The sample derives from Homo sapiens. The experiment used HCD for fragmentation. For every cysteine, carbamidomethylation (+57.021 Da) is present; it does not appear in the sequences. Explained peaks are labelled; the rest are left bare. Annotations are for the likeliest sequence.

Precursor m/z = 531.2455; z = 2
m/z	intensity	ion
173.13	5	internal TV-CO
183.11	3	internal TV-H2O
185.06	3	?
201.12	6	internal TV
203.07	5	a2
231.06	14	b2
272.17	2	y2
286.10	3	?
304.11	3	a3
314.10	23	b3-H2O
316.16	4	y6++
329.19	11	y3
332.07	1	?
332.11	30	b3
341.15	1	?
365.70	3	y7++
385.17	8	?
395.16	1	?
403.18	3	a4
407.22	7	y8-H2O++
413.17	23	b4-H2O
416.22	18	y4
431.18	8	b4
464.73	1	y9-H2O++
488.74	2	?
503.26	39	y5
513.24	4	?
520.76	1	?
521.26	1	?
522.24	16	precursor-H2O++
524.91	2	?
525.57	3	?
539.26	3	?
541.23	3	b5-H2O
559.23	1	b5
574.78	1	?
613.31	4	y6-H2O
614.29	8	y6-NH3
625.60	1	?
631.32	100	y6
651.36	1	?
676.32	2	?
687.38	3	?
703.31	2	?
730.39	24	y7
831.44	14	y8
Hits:
#1 DDTVQSSGPR - 0.99
PTMs: none
Error: -1.9 ppm
Share of listed intensity explained: 89%
Backbone bonds with an ion: 7 of 9
Source protein: Leucine-rich repeat flightless-interacting protein 1 (LRRFIP1, Q32MZ4)
Residues: 681-690